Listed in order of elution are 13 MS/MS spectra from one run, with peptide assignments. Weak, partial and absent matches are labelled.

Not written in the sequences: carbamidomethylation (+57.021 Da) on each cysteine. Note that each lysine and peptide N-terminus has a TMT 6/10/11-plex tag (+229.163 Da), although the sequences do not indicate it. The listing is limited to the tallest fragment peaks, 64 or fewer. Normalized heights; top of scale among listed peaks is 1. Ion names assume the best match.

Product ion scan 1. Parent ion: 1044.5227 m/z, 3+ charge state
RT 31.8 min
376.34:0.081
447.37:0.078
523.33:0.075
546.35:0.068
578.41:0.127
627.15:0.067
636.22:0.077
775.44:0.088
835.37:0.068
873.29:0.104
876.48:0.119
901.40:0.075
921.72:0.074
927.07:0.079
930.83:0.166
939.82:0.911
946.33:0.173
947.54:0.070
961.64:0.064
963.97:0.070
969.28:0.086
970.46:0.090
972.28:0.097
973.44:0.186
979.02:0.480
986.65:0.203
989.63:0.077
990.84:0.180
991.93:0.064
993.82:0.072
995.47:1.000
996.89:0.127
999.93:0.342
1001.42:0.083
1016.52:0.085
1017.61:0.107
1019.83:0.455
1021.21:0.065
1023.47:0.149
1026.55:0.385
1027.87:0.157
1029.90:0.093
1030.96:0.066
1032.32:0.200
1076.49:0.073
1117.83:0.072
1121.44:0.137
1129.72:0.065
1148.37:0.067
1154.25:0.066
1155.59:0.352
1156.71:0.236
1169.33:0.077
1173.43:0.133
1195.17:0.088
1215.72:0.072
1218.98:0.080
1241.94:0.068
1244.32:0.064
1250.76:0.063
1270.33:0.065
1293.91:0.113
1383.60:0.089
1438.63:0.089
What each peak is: 376.34 = y1 | 447.37 = y2 | 523.33 = b3 | 546.35 = y3 | 578.41 = b10-H3PO4^2 | 636.22 = b4 | 775.44 = y5 | 876.48 = y6 | 901.40 = b6 | 939.82 = y17^2 | 979.02 = b19-H3PO4^2 | 989.63 = y7 | 1023.47 = y18^2 | 1027.87 = b19^2 | 1076.49 = y8 | 1129.72 = b22-H3PO4^2 | 1155.59 = b10-H3PO4 | 1156.71 = b10-H3PO4 M+1 | 1244.32 = b24-H3PO4^2 | 1250.76 = y10 | 1293.91 = b25-H3PO4^2 | 1438.63 = y12
Ranked matches:
1) GVHIHQAGGS(+79.97)PPASSTSSSSLTNDVAK picked at isotope +1 (40%)
2) GVHIHQAGGSPPASS(+79.97)TSSSSLTNDVAK picked at isotope +1 (15%)
3) GVHIHQAGGSPPASSTS(+79.97)SSSLTNDVAK picked at isotope +1 (15%)
4) GVHIHQAGGSPPAS(+79.97)STSSSSLTNDVAK picked at isotope +1 (10%)
The fragments leave the site open.

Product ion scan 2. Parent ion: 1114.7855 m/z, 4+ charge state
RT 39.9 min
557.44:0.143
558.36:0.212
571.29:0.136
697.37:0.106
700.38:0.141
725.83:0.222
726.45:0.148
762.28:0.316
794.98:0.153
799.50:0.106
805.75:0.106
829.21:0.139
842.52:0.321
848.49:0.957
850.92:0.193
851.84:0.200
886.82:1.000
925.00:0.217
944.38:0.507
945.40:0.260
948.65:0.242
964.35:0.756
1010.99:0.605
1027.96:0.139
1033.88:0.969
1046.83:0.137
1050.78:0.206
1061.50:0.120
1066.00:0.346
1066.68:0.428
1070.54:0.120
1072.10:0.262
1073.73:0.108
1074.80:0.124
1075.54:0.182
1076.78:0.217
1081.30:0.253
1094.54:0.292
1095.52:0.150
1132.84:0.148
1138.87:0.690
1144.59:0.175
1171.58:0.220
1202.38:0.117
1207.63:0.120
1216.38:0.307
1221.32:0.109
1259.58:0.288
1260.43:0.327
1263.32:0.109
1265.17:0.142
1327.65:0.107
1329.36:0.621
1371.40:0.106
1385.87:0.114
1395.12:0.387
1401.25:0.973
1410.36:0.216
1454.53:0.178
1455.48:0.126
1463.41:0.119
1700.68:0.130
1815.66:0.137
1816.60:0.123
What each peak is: 571.29 = b3 | 697.37 = y4 | 700.38 = b4 | 726.45 = y9^2 | 794.98 = y10^2 | 805.75 = y15^3 | 829.21 = b5 | 842.52 = b13^2 or y16-H2O^3 | 848.49 = y16^3 | 886.82 = y17^3 | 944.38 = b6 | 945.40 = b6 M+1 | 1010.99 = y21^3 | 1066.68 = y22^3 | 1094.54 = y8 | 1095.52 = y8 M+1 | 1144.59 = b8 | 1207.63 = y15^2 | 1216.38 = b18-H3PO4^2 | 1259.58 = b9 | 1265.17 = b18^2 | 1385.87 = b21-H3PO4^2 | 1454.53 = b22-H3PO4^2 | 1700.68 = b14-H3PO4 | 1815.66 = b15-H3PO4 | 1816.60 = b15-H3PO4 M+1
Ranked matches:
1) NQVEEDAEDS(+79.97)GEADDEEKPEIHKPGQN(+0.98)SFSK (55%)
2) NQVEEDAEDS(+79.97)GEADDEEKPEIHKPGQNSFSK picked at isotope +1 (20%)
3) NQVEEDAEDS(+79.97)GEADDEEKPEIHKPGQ(+0.98)NSFSK (15%)
Either deamidation, or the instrument picked a heavier isotope.

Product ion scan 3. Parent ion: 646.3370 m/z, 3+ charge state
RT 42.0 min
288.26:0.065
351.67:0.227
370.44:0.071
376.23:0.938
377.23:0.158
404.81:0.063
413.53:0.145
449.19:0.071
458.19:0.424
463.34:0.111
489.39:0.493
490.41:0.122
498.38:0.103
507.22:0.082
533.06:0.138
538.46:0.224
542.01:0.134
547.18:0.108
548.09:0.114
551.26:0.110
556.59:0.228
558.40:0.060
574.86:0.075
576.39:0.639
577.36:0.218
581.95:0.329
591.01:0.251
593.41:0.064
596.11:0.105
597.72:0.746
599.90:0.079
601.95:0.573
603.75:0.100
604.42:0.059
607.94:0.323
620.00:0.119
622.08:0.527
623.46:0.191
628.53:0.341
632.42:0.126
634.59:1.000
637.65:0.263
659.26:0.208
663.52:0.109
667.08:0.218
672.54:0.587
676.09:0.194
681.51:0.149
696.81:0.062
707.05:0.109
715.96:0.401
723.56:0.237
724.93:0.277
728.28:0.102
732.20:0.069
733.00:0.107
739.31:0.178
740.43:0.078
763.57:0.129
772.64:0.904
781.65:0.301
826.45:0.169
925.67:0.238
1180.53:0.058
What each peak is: 370.44 = y4^2 | 376.23 = y1 | 377.23 = y1 M+1 | 489.39 = y2 | 490.41 = y2 M+1 | 507.22 = b8-H3PO4^2 | 551.26 = b9-H3PO4^2 | 556.59 = y8^2 or b8^2 | 558.40 = y3-H2O | 576.39 = y3 | 577.36 = y3 M+1 | 591.01 = y9-H3PO4^2 or b9-H2O^2 | 599.90 = b9^2 | 632.42 = b10-H3PO4^2 | 659.26 = b4 | 672.54 = b10-H2O^2 | 676.09 = b11-H3PO4^2 | 681.51 = b10^2 | 696.81 = y10^2 | 715.96 = b11-H2O^2 | 724.93 = b11^2 | 728.28 = b5-H3PO4 | 732.20 = b12-H3PO4^2 | 739.31 = y4 | 740.43 = y4 M+1 | 772.64 = b12-H2O^2 | 781.65 = b12^2 | 826.45 = y5 or b5
Ranked matches:
1) QSTIS(+79.97)PSTSYSLK (55%)
2) QSTISPS(+79.97)TSYSLK (25%)
3) QSTISPST(+79.97)SYSLK (10%)
4) QS(+79.97)TISPSTSYSLK (5%)
The fragments leave the site open.

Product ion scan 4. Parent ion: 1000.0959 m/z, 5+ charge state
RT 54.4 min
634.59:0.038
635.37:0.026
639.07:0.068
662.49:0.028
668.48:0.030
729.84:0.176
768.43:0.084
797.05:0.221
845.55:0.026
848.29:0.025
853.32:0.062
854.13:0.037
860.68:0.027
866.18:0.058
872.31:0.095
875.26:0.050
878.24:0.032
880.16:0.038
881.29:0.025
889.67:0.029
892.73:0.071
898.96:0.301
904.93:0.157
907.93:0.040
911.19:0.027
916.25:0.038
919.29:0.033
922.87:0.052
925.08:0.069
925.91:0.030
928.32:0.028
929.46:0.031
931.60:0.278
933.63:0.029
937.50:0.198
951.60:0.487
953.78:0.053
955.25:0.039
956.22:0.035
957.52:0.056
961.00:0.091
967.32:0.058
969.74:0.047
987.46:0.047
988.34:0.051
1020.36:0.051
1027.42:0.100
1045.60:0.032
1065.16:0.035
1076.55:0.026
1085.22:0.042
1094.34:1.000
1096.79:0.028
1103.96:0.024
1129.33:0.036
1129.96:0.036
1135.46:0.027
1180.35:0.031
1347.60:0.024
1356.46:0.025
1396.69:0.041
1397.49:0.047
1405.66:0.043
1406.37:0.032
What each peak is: 768.43 = y10^2 | 797.05 = y11^2 | 904.93 = b20-H3PO4^3 | 931.60 = b20-H2O^3 | 951.60 = y14^2 | 987.46 = b11-H3PO4^2 | 1094.34 = y17^2
Ranked matches:
1) KTSIKS(+79.97)HMS(+79.97)GS(+79.97)PGPGGSNTAPSTPVIGGSDKPGMEEK (20%)
2) KTS(+79.97)IKS(+79.97)HMSGS(+79.97)PGPGGSNTAPSTPVIGGSDKPGMEEK (15%)
3) KTS(+79.97)IKSHMS(+79.97)GS(+79.97)PGPGGSNTAPSTPVIGGSDKPGMEEK (15%)
4) KTSIKSHMS(+79.97)GS(+79.97)PGPGGS(+79.97)NTAPSTPVIGGSDKPGMEEK (5%)
The fragments leave the site open.

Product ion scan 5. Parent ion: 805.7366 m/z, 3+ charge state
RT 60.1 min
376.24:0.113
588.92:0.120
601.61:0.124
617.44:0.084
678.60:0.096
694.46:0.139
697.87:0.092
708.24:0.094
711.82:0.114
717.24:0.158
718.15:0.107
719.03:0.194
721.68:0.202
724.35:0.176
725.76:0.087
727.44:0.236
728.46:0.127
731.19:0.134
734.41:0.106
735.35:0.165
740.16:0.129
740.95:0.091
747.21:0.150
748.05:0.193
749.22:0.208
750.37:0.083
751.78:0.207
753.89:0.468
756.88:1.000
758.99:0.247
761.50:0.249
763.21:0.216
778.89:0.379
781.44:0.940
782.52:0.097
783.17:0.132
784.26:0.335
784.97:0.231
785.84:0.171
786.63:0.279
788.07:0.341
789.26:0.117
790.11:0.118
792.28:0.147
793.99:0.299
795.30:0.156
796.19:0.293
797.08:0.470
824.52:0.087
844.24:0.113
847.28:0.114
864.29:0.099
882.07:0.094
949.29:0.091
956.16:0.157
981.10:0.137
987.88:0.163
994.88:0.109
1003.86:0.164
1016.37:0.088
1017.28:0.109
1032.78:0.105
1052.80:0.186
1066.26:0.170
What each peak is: 588.92 = b9^2 | 724.35 = b4 | 753.89 = b12^2 | 756.88 = b19^3 | 795.30 = b5 | 796.19 = y7 | 981.10 = b16^2 | 1066.26 = b18^2
Ranked matches:
1) M(+15.99)LPHAPGVQMQAIPEDAVHE (40%)
2) MLPHAPGVQM(+15.99)QAIPEDAVHE (5%)
The fragments leave the site open.

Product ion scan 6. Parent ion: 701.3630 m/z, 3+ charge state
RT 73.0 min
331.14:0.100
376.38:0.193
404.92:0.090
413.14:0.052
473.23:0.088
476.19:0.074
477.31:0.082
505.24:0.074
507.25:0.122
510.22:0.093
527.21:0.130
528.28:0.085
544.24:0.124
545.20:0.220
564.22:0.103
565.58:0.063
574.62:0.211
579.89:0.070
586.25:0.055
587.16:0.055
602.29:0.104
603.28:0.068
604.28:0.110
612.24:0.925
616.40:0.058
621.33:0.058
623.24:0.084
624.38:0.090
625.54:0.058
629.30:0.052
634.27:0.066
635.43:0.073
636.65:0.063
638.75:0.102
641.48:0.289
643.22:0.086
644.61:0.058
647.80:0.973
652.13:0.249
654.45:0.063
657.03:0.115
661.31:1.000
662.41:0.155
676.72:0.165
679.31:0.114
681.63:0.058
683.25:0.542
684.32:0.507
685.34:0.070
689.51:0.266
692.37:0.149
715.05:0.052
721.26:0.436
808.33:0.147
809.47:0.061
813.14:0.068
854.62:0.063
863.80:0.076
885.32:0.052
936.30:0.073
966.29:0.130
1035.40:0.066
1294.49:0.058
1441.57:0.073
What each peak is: 331.14 = a1 or y4^2 | 404.92 = y5^2 | 477.31 = y2 | 527.21 = b7^2 | 564.22 = y3 | 574.62 = b8-H2O^2 | 612.24 = b9^2 | 616.40 = y10-H2O^2 | 638.75 = b10-H2O^2 | 643.22 = y4-H2O | 647.80 = b10^2 | 661.31 = y4 | 662.41 = y4 M+1 | 721.26 = b11^2 | 808.33 = y5 | 809.47 = y5 M+1 | 936.30 = y7 | 966.29 = b6 | 1035.40 = b7-H2O | 1294.49 = b10 | 1441.57 = b11
Ranked matches:
1) ESPT(+79.97)Q(+0.98)ISIGAFPSTK (75%)

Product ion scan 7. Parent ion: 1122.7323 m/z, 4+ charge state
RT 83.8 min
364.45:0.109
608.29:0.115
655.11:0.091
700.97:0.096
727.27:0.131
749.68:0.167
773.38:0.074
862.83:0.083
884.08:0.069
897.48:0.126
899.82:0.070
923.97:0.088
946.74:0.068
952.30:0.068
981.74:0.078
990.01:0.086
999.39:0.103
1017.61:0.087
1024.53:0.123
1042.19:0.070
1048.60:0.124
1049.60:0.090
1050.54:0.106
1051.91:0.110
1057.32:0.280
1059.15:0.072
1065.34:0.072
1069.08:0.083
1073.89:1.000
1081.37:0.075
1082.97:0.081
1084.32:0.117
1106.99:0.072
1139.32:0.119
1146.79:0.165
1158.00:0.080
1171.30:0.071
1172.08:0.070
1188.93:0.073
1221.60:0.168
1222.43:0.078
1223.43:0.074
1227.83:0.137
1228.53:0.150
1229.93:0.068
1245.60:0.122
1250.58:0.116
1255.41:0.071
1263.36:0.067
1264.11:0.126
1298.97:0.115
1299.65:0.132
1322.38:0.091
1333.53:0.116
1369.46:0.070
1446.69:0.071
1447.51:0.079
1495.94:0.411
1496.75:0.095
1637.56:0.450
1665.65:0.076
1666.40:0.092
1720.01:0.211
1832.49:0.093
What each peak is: 608.29 = y11^2 | 655.11 = y5 | 700.97 = y13-H3PO4^2 | 862.83 = y15^2 | 897.48 = y16-H3PO4^2 | 990.01 = b17^2 | 1017.61 = y18^2 | 1024.53 = b18-H3PO4^2 | 1073.89 = y19^2 | 1228.53 = b21^2 | 1250.58 = b23-H3PO4^2 | 1264.11 = b22^2 | 1298.97 = b23^2 | 1333.53 = b24-H3PO4^2 | 1495.94 = b26^2 | 1637.56 = b28^2
Ranked matches:
1) QSHFPETLGPPSASSPES(+79.97)PVLAAS(+79.97)PEPWGPS(+79.97)PAAS(+79.97)PESR (40%)
2) QSHFPETLGPPSASSPES(+79.97)PVLAAS(+79.97)PEPWGPS(+79.97)PAASPES(+79.97)R (10%)
3) QSHFPETLGPPSASS(+79.97)PESPVLAAS(+79.97)PEPWGPS(+79.97)PAAS(+79.97)PESR (10%)
4) QSHFPETLGPPSASSPES(+79.97)PVLAAS(+79.97)PEPWGPSPAAS(+79.97)PES(+79.97)R (5%)
The fragments leave the site open.

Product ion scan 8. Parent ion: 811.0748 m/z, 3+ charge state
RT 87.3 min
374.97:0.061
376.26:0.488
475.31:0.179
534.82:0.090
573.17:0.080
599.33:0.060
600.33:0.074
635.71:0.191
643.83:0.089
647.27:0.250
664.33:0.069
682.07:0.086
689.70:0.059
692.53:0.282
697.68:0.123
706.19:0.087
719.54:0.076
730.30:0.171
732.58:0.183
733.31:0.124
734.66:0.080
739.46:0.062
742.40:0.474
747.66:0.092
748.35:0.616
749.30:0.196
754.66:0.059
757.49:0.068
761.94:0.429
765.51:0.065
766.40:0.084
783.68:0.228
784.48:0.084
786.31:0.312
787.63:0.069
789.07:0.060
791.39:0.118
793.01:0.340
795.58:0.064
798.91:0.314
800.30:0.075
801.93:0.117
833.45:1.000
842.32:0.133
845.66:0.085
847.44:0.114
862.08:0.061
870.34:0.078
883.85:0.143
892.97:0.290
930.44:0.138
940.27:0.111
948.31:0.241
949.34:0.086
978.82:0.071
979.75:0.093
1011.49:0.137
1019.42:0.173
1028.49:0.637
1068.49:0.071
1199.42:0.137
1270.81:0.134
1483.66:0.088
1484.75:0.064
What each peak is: 374.97 = y5^2 | 376.26 = y1 | 475.31 = y2 | 534.82 = b8^2 | 599.33 = b3 | 600.33 = b9^2 | 635.71 = b10^2 | 643.83 = b12-H3PO4^2 | 647.27 = y4 | 664.33 = b11^2 | 730.30 = y5-H2O | 733.31 = b13-H2O^2 | 742.40 = b13^2 | 748.35 = y5 | 749.30 = y5 M+1 | 793.01 = b14^2 | 833.45 = b15-H2O^2 | 842.32 = b15^2 or b6-H3PO4 | 847.44 = y6 | 883.85 = b16-H2O^2 | 892.97 = b16^2 | 930.44 = y7-H2O or b18-H3PO4^2 | 940.27 = b6 | 948.31 = y7 | 949.34 = y7 M+1 | 978.82 = b18^2 | 979.75 = b19-H3PO4^2 | 1011.49 = b7 | 1019.42 = b19-H2O^2 | 1028.49 = b19^2 | 1068.49 = b8 | 1199.42 = b9 | 1483.66 = b13 | 1484.75 = b13 M+1
Ranked matches:
1) S(+79.97)SDDLLAGMAGGVTVTN(+0.98)GVK (90%)
Monoisotopic mass: 2430.2119 Da
Precursor error: -3.8 ppm
Bonds covered: 13 of 19
Order taken from the database: S1-D3, D4-L6, G12-V13, N17-G18

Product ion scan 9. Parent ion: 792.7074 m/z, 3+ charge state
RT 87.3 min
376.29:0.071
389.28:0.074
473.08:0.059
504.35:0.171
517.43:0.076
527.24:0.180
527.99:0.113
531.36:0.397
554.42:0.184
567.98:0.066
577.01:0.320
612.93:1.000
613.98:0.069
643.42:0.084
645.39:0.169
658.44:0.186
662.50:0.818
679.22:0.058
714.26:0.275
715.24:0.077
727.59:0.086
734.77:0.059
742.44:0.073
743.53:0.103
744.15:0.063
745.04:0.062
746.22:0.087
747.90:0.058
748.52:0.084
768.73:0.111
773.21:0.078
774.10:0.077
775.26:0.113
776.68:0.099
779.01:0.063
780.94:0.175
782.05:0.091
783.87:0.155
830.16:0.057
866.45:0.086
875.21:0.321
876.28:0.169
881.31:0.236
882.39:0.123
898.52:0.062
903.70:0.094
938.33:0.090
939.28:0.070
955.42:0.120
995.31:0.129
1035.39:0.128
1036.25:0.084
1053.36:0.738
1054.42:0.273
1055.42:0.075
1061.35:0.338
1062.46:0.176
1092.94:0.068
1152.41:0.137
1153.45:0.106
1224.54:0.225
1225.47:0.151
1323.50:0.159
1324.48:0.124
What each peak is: 389.28 = y3 | 504.35 = y4 | 527.24 = y9^2 | 527.99 = y10-H3PO4^2 or b3-H2O | 531.36 = b7^2 | 577.01 = y10^2 | 612.93 = b8^2 | 645.39 = b4 | 658.44 = y11^2 | 662.50 = b9^2 | 714.26 = y6 | 715.24 = y6 M+1 | 742.44 = y12-H2O^2 | 746.22 = b5 | 748.52 = b11^2 | 866.45 = y14^2 | 875.21 = b6 | 876.28 = b6 M+1 | 881.31 = y7 | 882.39 = y7 M+1 | 938.33 = y8 | 955.42 = y9-H3PO4 | 1053.36 = y9 | 1054.42 = y9 M+1 | 1061.35 = b7 | 1062.46 = b7 M+1 | 1152.41 = y10 | 1153.45 = y10 M+1 | 1224.54 = b8 | 1225.47 = b8 M+1 | 1323.50 = b9 | 1324.48 = b9 M+1
Ranked matches:
1) QMGVTEWYVN(+0.98)GS(+79.97)PIDTLR (90%)
Monoisotopic mass: 2375.1072 Da
Precursor error: -2.9 ppm
Bonds covered: 11 of 17
Order taken from the database: Q1-V4, P13-I14, T16-R18

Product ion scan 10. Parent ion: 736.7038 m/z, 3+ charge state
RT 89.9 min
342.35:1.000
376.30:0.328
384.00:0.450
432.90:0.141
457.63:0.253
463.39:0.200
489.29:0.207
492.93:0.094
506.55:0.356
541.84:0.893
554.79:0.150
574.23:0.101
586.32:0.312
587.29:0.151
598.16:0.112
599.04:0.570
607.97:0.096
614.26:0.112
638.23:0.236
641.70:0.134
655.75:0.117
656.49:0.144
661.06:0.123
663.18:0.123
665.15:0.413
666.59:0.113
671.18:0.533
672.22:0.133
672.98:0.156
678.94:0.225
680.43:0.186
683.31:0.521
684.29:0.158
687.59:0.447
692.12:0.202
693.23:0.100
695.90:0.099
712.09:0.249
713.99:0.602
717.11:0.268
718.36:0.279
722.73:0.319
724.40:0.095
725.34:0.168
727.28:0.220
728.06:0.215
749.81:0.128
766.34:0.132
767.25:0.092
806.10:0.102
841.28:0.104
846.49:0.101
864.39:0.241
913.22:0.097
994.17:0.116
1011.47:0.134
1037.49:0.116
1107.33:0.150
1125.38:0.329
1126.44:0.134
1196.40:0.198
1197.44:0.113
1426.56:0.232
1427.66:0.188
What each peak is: 342.35 = y4^2 | 376.30 = y1 | 432.90 = y5^2 | 457.63 = b7-H3PO4^2 | 489.29 = y2 | 492.93 = y7-H3PO4^2 | 506.55 = b7^2 | 541.84 = y7^2 | 574.23 = b3 | 586.32 = y3 | 587.29 = y3 M+1 | 598.16 = y8^2 | 599.04 = b9^2 | 683.31 = y4 | 684.29 = y4 M+1 | 713.99 = b11-H3PO4^2 | 766.34 = y5-H3PO4 | 864.39 = y5 | 1011.47 = y6 | 1125.38 = b8 | 1126.44 = b8 M+1 | 1196.40 = b9 | 1197.44 = b9 M+1 | 1426.56 = b11-H3PO4 | 1427.66 = b11-H3PO4 M+1
Ranked matches:
1) CALSS(+79.97)PSLAFT(+79.97)PPIK picked at isotope +1 (85%)
2) CALS(+79.97)SPSLAFT(+79.97)PPIK picked at isotope +1 (10%)
The fragments leave the site open.
Monoisotopic mass: 2206.0916 Da
Bonds covered: 9 of 14
Order taken from the database: C1-L3, S4-S7

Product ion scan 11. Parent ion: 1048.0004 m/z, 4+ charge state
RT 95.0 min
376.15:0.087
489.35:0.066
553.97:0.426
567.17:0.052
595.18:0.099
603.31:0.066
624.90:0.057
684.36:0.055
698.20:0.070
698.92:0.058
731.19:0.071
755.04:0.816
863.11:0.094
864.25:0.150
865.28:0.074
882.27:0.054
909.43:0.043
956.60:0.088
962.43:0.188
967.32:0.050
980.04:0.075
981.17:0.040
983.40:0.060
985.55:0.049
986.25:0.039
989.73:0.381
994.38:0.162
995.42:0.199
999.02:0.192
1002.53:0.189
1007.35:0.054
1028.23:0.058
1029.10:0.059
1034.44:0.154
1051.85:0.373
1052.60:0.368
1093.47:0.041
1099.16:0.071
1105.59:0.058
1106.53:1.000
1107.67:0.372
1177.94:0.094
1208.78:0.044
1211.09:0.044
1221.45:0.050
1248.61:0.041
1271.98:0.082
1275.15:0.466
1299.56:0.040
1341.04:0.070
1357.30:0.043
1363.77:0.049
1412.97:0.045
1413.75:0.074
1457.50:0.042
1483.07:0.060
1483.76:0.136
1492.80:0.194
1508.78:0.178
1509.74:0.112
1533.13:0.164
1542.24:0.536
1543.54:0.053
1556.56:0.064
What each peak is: 376.15 = y1 | 489.35 = y2 | 553.97 = y7^2 | 603.31 = y8^2 | 624.90 = b9^2 | 755.04 = b11^2 | 909.43 = b14^2 | 994.38 = y16-H3PO4^2 or b16-NH3^2 | 1002.53 = b16^2 | 1034.44 = y16-H2O^2 | 1051.85 = b17^2 | 1106.53 = y7 | 1107.67 = y7 M+1 | 1248.61 = b9 | 1363.77 = y10 | 1508.78 = b11 | 1509.74 = b11 M+1 | 1533.13 = b26-H2O^2 or b26-NH3^2
Ranked matches:
1) GTNVM(+15.99)VTHYFLPPDDAVPS(+79.97)DDDLGTVPDYNQLK picked at isotope +1 (80%)
2) GTNVM(+15.99)VTHYFLPPDDAVPSDDDLGT(+79.97)VPDYNQLK picked at isotope +1 (5%)
The fragments leave the site open.

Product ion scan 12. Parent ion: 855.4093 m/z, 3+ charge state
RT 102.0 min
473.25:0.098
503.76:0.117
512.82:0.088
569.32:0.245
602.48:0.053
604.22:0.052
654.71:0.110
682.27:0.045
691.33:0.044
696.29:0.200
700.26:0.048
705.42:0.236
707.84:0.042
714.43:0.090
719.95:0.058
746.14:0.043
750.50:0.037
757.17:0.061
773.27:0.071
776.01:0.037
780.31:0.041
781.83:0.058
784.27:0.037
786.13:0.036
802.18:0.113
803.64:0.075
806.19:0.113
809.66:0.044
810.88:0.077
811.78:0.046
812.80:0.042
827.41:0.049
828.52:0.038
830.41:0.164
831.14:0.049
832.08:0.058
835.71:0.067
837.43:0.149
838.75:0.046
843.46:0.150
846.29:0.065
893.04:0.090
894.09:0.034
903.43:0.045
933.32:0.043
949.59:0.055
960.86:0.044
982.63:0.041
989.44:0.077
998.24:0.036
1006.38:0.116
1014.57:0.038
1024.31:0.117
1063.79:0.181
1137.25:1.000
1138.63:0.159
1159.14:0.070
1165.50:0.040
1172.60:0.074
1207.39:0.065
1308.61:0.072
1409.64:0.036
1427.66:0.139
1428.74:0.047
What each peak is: 512.82 = b8^2 | 682.27 = y7 | 719.95 = b12^2 | 806.19 = b6-H2O | 893.04 = b16-H3PO4^2 | 998.24 = y10 | 1006.38 = b8-H2O | 1014.57 = b19-H3PO4^2 | 1024.31 = b8 | 1063.79 = b19^2 | 1137.25 = b20^2 or b9 | 1172.60 = b21^2 | 1427.66 = y14 | 1428.74 = y14 M+1
Ranked matches:
1) LGGS(+79.97)AESLIPGFQSTQGDAFATT (35%)
2) LGGSAES(+79.97)LIPGFQSTQGDAFATT (25%)
The fragments leave the site open.

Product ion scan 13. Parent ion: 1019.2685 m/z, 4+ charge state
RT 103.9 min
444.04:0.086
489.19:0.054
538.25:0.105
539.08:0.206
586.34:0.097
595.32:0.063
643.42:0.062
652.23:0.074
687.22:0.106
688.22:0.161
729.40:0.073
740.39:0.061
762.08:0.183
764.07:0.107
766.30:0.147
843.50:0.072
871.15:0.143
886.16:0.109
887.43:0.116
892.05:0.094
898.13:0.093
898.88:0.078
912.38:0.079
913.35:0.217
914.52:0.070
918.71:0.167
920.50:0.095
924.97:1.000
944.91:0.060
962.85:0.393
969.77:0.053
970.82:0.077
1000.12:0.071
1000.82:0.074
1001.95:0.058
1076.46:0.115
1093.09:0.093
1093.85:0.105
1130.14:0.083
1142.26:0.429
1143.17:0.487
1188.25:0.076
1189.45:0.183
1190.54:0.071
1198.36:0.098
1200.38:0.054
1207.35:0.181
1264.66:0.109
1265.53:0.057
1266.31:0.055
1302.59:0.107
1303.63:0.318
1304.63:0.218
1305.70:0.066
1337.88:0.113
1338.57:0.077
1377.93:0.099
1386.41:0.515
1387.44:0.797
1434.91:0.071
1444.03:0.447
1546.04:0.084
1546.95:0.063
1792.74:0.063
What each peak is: 444.04 = y6^2 | 586.34 = b3 | 687.22 = b4 | 766.30 = b5-H2O | 871.15 = y12-H3PO4^2 | 886.16 = y19-H2O^3 or y6 | 892.05 = y19^3 or y20-H3PO4^3 | 913.35 = b6 | 914.52 = b6 M+1 | 924.97 = y20^3 | 962.85 = y21^3 | 1076.46 = b7 | 1093.09 = y16-H3PO4^2 | 1093.85 = y15^2 | 1130.14 = y25^3 | 1142.26 = y16^2 | 1189.45 = b8 | 1190.54 = b8 M+1 | 1303.63 = b9 | 1304.63 = b9 M+1 | 1337.88 = y19^2 | 1386.41 = y20^2 | 1546.04 = b23-H3PO4^2
Ranked matches:
1) EVQTPQ(+0.98)YLNPFDEPEAFVTIKDS(+79.97)PPQSTK (60%)
2) EVQ(+0.98)TPQYLNPFDEPEAFVTIKDS(+79.97)PPQSTK (15%)

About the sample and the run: Taxon: Homo sapiens. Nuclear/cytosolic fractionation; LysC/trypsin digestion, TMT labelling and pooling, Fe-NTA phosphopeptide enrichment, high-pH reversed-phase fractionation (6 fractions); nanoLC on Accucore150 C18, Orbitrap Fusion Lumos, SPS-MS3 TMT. The proteins underwent trypsin digestion. Which instrument and fragmentation? Orbitrap Fusion Lumos and CID. Expect fragment mass errors of up to 0.5 m/z.